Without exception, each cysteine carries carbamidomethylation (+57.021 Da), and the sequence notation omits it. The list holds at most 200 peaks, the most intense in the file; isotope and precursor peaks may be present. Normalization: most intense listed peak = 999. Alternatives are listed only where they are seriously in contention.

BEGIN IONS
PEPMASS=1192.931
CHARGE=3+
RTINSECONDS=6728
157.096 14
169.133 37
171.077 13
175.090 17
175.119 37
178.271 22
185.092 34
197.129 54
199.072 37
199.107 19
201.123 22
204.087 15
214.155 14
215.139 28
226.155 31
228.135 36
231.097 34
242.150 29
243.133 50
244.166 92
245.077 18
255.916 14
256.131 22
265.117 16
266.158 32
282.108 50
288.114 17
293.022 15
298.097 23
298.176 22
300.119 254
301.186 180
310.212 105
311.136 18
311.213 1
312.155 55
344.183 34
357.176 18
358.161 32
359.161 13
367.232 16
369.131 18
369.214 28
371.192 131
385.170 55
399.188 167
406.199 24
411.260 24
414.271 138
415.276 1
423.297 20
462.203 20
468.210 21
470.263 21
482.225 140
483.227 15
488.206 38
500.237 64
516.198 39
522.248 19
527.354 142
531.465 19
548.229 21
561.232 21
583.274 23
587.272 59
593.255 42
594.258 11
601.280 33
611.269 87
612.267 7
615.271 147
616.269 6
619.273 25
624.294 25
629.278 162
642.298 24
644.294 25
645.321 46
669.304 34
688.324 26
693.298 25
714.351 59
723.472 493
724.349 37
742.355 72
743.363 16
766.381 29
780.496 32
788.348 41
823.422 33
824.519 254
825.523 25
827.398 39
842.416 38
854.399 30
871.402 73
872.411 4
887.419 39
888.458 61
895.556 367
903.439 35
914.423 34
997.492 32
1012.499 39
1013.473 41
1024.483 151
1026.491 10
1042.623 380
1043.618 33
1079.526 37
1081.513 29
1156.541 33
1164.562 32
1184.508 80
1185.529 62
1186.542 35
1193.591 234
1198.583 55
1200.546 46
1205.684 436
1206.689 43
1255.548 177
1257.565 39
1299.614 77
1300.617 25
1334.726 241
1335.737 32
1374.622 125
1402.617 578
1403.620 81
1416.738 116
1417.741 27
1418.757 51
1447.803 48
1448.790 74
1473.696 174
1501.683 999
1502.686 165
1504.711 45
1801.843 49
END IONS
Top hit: AMTGEANIVHCAFVPSDVTELEYFATPVLLGPK, 0.99
Calculated mass: 3575.7680 Da; Explained intensity: 67%; Bond coverage: 19 of 32; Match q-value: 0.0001; Measured neutral mass: 3575.771 Da; Order not shown by the fragments: A1-A6, N7-I8, P15-E20, P27-V28, P32-K33
Marked peaks: internal PS-CO at 157.096, internal VP-CO at 169.133, a2 at 175.090, internal PS at 185.092, internal VP at 197.129, internal TP at 199.107, internal VT at 201.123, internal EL-CO at 215.139, y2-H2O at 226.155, internal NI at 228.135, internal TE at 231.097, internal EL at 243.133, y2 at 244.166, internal PSD-H2O at 282.108, internal HC at 298.097, internal TPV at 298.176, internal PSD at 300.119, y3 at 301.186, internal PVL at 310.212, internal YF at 311.136, internal PVL isotope at 311.213, internal HCA at 369.131, internal ATPV at 369.214, internal VPSD at 399.188, internal TPVL at 411.260, y4 at 414.271, y4 isotope at 415.276, internal PVLL at 423.297, internal HCAF at 516.198, y5 at 527.354, b6 at 561.232, b12-H2O(2+) at 619.273, internal PSDVTE at 629.278, b13-NH3(2+) at 693.298, y7 at 723.472, b8 at 788.348, y8 at 824.519, y8 isotope at 825.523, b9 at 887.419, y9 at 895.556, b10 at 1024.483, y10 at 1042.623, y10 isotope at 1043.618, b11 at 1184.508, y11 at 1205.684, y11 isotope at 1206.689, b12 at 1255.548, y12 at 1334.726, y12 isotope at 1335.737, a13 at 1374.622, b13 at 1402.617, b13 isotope at 1403.620, y13 at 1447.803, a14 at 1473.696, b14 at 1501.683, b14 isotope at 1502.686

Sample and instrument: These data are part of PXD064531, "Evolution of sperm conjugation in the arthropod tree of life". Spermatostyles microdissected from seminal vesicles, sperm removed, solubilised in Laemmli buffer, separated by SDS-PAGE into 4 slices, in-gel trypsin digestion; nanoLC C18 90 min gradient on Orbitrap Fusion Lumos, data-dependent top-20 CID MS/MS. Conditions of this sample: organism: Cuerna striata; material: spermatostyles (pooled from several males); extract: SDS-PAGE gel slice, in-gel tryptic digest; fraction: gel slice 4. Proteins were cut into peptides with trypsin. Measurements were performed with Orbitrap Fusion Lumos as the instrument.